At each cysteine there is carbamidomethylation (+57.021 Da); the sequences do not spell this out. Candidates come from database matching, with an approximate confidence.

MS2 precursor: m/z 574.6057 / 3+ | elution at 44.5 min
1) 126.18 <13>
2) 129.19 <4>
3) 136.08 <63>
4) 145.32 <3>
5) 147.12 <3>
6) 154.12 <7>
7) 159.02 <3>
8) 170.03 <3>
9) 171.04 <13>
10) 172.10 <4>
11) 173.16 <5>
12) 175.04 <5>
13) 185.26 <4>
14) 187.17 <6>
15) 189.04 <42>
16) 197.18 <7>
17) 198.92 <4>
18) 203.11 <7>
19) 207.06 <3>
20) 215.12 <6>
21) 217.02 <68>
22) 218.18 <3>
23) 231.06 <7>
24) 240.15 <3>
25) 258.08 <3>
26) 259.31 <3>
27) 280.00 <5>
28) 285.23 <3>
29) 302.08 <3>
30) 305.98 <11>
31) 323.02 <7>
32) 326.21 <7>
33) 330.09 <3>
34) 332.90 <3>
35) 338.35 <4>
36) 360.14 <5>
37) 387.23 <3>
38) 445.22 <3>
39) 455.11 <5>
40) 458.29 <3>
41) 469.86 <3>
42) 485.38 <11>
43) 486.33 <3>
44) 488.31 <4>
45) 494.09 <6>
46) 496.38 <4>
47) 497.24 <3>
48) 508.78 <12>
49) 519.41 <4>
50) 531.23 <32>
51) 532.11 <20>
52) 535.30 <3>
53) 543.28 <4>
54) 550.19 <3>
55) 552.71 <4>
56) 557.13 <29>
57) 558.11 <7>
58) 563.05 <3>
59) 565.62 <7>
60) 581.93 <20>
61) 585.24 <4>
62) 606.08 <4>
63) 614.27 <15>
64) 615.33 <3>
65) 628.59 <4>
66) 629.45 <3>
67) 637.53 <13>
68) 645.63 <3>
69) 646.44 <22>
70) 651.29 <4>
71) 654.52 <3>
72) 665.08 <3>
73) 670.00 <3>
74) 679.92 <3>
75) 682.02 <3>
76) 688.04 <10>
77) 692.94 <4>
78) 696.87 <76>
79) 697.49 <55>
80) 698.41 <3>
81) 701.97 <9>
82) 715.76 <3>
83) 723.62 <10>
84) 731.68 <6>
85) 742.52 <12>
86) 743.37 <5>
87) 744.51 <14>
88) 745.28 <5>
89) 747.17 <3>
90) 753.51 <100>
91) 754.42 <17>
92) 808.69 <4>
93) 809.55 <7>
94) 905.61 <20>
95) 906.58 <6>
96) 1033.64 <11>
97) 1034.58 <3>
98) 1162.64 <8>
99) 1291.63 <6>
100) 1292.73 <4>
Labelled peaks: y2 +YR (338.35), y3 +F (485.38), y4 +E (614.27), y5 +K (742.52), y6 +Y (905.61), y7 +Q (1033.64), y8 +E (1162.64), y8²⁺ (581.93), y9 +E (1291.63), y9²⁺ (646.44), y10²⁺ +T (696.87), y11²⁺ +I (753.51), b2 +SE (217.02), b11²⁺ (692.94), y9-H2O²⁺ (637.53), y10-H2O²⁺ (688.04), y11-H2O²⁺ (744.51), imm Y (136.08), y3 isotope (486.33), y4 isotope (615.33), y5 isotope (743.37), y6 isotope (906.58), y7 isotope (1034.58), y9 isotope (1292.73)
Likeliest peptide: SEITEEQYKEFYR
Confidence in the match: 0.99
PTMs: none
Bond coverage: 10 of 12
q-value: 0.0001
From protein: Chaperone protein HtpG (htpG, A9W1H7)
Taxon: Methylorubrum extorquens
Stretches of unproven order: S1-E2, Y12-R13

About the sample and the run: Origin (species): Methylorubrum extorquens PA1. The sample: strain: PA1; material: bacterial cells. The peptides come from proteins digested with trypsin. The mass spectrometer used was Orbitrap Fusion, with HCD as the fragmentation method. Expect fragment mass errors of up to 0.5 m/z.